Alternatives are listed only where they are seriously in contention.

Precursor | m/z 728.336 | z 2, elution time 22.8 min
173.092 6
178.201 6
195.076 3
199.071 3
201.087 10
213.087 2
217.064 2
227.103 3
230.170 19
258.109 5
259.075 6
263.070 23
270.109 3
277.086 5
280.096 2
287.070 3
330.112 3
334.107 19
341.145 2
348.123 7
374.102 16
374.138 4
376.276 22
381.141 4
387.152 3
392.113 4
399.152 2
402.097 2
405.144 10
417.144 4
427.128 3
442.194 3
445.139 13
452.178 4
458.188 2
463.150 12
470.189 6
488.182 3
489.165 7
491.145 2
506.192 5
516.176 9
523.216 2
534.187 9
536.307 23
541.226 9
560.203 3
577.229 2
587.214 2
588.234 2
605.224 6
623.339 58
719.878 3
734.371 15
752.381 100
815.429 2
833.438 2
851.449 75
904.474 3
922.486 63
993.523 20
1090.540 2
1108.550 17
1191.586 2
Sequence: AEM[+15.9949]DAAVESC[+57.0215]K[+229.1629]
Conf.: 99%
Elemental formula: C55[13C]4H99N14[15N]O23S2; Theoretical neutral mass: 1454.6584 Da; Backbone bonds with an ion: 9 of 10; Protein match: Methylmalonate-semialdehyde/malonate-semialdehyde dehydrogenase [acylating], mitochondrial (Aldh6a1, Q9EQ20); Location: 77-87; Taxon: Mus musculus; Order not shown by the fragments: A1-E2
Assignments:
173.092 6 a2
178.201 6 ?
195.076 3 ?
199.071 3 ?
201.087 10 b2
213.087 2 ?
217.064 2 ?
227.103 3 ?
230.170 19 cleaved tag
258.109 5 internal DAA
259.075 6 internal EM[+15.9949]-H2O
263.070 23 internal M[+15.9949]D
270.109 3 ?
277.086 5 internal EM[+15.9949]
280.096 2 ?
287.070 3 ?
330.112 3 b3-H2O
334.107 19 internal M[+15.9949]DA
341.145 2 ?
348.123 7 b3
374.102 16 internal EM[+15.9949]D-H2O
374.138 4 ?
376.276 22 y1
381.141 4 ?
387.152 3 ?
392.113 4 internal EM[+15.9949]D
399.152 2 b4-CH4SO
402.097 2 ?
405.144 10 internal M[+15.9949]DAA
417.144 4 ?
427.128 3 ?
442.194 3 ?
445.139 13 b4-H2O
452.178 4 ?
458.188 2 ?
463.150 12 b4
470.189 6 b5-CH4SO
488.182 3 ?
489.165 7 ?
491.145 2 ?
506.192 5 a5
516.176 9 b5-H2O
523.216 2 ?
534.187 9 b5
536.307 23 y2
541.226 9 b6-CH4SO
560.203 3 ?
577.229 2 a6
587.214 2 b6-H2O
588.234 2 ?
605.224 6 b6
623.339 58 y3
719.878 3 ?
734.371 15 y4-H2O
752.381 100 y4
815.429 2 ?
833.438 2 y5-H2O
851.449 75 y5
904.474 3 y6-H2O
922.486 63 y6
993.523 20 y7
1090.540 2 y8-H2O
1108.550 17 y8
1191.586 2 y9-CH4SO

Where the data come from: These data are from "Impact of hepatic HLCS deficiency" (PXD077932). Taxon: Mus musculus. Recorded for this sample: run type: fraction series; material: liver; genotype: Hlcs floxed; time: 24 h fasted; tmt mix: eGFP-injected control and iCre-injected Hlcs liver knockout; fraction: 17. Enzymatic digestion was performed using trypsin. These are HCD spectra acquired on Orbitrap Fusion Lumos.